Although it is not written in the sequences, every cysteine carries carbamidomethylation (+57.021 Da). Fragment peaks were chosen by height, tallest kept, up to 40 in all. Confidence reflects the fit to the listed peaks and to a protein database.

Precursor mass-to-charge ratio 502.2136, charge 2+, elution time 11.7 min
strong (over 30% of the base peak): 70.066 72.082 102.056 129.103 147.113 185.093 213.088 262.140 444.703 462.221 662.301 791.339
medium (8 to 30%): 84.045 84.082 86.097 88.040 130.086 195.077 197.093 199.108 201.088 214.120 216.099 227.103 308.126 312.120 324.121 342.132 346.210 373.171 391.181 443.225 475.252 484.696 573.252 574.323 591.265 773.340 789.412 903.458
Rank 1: DPEAEAEDK (99%)
Modified residues: none
Theoretical neutral mass: 1002.4142 Da
Mass error: -1.5 ppm
Intensity explained: 74%
Protein match: Small ribosomal subunit protein uS2 (RPS0, A0A2H3HG08)
Residues: 209-217
Protein's organism: Gibberella zeae
Order not shown by the fragments: none
Peak assignments: 147.113 y1 +K | 262.140 y2 +D | 391.181 y3 +E | 462.221 y4 +A | 591.265 y5 +E | 662.301 y6 +A | 791.339 y7 +E | 444.703 y8^2 +P | 213.088 b2 +DP | 342.132 b3 +E | 129.103 y1-H2O | 130.086 y1-NH3 | 373.171 y3-H2O | 573.252 y5-H2O | 773.340 y7-H2O | 195.077 b2-H2O | 324.121 b3-H2O | 88.040 a1 | 185.093 a2 | 199.108 internal-PE-CO | 201.088 internal-EA | 227.103 internal-PE | 70.066 imm P | 84.045 imm E-H2O | 84.082 imm K-NH3 | 102.056 imm E
Probably mixed in: VNSQVEAGAK/2 at m/z 501.76, with 214.120 b2 | 346.210 y4 | 475.252 y5 | 574.323 y6 | 789.412 y8 | 903.458 y9

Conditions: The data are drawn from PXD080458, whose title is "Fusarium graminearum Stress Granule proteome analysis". The specimen is from Fusarium graminearum. Experimental condition: extract: stress granule-enriched fraction. The protein sample was treated with trypsin for digestion. Measured on Q Exactive.